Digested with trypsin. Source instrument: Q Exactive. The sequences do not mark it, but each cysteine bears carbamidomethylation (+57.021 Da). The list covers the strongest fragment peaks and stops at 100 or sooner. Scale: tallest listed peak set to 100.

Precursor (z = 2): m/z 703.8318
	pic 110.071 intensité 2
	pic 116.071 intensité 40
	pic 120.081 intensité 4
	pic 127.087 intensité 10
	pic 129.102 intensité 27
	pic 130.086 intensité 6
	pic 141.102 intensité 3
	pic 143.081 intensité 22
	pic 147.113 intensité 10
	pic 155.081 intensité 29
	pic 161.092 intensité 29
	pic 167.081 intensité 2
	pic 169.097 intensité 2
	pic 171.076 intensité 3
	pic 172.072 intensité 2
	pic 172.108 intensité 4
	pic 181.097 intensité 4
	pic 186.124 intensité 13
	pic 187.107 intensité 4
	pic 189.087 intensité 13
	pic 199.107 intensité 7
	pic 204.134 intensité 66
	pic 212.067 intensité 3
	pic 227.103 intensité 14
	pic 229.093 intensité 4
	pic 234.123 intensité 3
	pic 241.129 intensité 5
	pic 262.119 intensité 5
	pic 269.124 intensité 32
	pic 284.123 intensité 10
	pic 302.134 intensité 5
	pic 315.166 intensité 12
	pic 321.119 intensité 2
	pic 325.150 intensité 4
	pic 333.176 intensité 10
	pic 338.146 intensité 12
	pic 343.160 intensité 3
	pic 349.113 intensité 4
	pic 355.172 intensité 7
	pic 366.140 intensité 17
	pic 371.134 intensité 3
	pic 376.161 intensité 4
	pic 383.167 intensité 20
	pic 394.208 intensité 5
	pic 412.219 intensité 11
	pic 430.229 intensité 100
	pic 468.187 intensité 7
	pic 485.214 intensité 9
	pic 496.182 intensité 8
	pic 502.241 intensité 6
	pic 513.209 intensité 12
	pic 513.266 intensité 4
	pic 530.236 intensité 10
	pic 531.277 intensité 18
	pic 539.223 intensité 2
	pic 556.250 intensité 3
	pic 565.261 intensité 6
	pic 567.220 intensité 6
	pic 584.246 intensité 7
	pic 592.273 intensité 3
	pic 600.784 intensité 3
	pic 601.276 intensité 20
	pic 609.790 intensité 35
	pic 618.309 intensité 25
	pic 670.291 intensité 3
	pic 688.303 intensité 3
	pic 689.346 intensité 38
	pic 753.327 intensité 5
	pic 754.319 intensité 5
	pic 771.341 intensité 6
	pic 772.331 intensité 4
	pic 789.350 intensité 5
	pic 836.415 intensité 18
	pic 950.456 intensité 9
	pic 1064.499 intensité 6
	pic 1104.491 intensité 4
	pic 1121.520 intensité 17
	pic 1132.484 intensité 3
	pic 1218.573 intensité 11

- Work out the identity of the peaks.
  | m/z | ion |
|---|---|
| 120.081 | immonium F |
| 127.087 | PG-28 internal |
| 129.102 | y1-18 |
| 130.086 | y1-17 |
| 147.113 | y1 |
| 155.081 | PG internal |
| 161.092 | a2 |
| 171.076 | b2-18 |
| 172.072 | GN internal |
| 181.097 | TP-18 internal |
| 186.124 | y2-18 |
| 187.107 | y2-17 |
| 189.087 | b2 |
| 199.107 | TP internal |
| 204.134 | y2 |
| 227.103 | PE internal |
| 229.093 | NN internal |
| 234.123 | NF-28 internal |
| 262.119 | NF internal |
| 269.124 | PGN internal |
| 284.123 | PEG internal |
| 315.166 | y3-18 |
| 325.150 | b4-18 |
| 333.176 | y3 |
| 343.160 | b4 |
| 376.161 | NNF internal |
| 383.167 | PGNN internal |
| 412.219 | y4-18 |
| 430.229 | y4 |
| 513.266 | y5-18 |
| 530.236 | PGNNF internal |
| 531.277 | y5 |
| 600.784 | y12-18^2 |
| 601.276 | y6-17 |
| 609.790 | y12^2 |
| 618.309 | y6 |
| 689.346 | y7 |
| 771.341 | b8-18 |
| 772.331 | b8-17 |
| 789.350 | b8 |
| 836.415 | y8 |
| 950.456 | y9 |
| 1064.499 | y10 |
| 1104.491 | y11-17 |
| 1121.520 | y11 |
| 1218.573 | y12 |

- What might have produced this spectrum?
  STPGNNFASTPEGK
P(correct): 99%